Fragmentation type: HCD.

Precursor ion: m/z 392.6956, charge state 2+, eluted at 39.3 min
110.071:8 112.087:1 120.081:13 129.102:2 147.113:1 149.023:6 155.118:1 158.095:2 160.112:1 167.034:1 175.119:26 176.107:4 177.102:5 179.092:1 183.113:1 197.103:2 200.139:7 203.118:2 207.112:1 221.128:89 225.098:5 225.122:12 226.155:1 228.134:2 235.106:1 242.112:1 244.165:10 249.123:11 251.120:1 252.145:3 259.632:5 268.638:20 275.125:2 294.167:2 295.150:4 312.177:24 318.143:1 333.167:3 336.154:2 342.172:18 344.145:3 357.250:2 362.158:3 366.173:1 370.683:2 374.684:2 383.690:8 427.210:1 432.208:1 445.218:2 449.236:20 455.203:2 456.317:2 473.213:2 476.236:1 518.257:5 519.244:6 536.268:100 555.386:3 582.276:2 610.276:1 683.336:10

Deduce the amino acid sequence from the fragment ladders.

The 2+ precursor ion, m/z 392.6956, has neutral mass 783.377 Da.

Beginning at water plus a proton (19.018), read the y ions from the C-terminus:
y1 175.119: +156.101 = R
y2 312.177: +137.058 = H
y3 449.236: +137.059 = H
y4 536.268: +87.032 = S
y5 683.336: +147.068 = F
Remaining mass between the last y ion and MH+: 101.05 = T

Beginning at a proton (1.007), read the b ions from the N-terminus:
b2 249.123: +248.116 = perhaps F + T (order unknown)
b3 336.154: +87.031 = S
b4 473.213: +137.059 = H
b5 610.276: +137.063 = H
From the last b ion up to MH+ less water: 156.10 = R

So the match is TFSHHR, and its mass works out to 783.378 Da.

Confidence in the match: high, 98%
Explained peaks:
- 536.268: y4+
- 221.128: a2+
- 175.119: y1+
- 312.177: y2+
- 449.236: y3+
- 268.638: y4++
- 342.172: y5++
- 120.081: imm. F
- 249.123: b2+
- 683.336: y5+
- 383.690: p-H2O++
- 110.071: imm. H
- 519.244: y4-NH3+
- 225.098: internal-SH
- 259.632: y4-H2O++
- 518.257: y4-H2O+
- 295.150: y2-NH3+
- 333.167: y5-H2O++
- 362.158: internal-SHH
- 344.145: internal-SHH-H2O
- 582.276: a5+
- 197.103: internal-SH-CO
- 158.095: y1-NH3+
- 445.218: a4+
- 336.154: b3+
- 294.167: y2-H2O+
- 473.213: b4+
- 275.125: internal-HH
- 455.203: b4-H2O+
- 318.143: b3-H2O+
- 610.276: b5+
- 432.208: y3-NH3+
- 207.112: internal-FS-CO
- 235.106: internal-FS
- 112.087: imm. R-NH3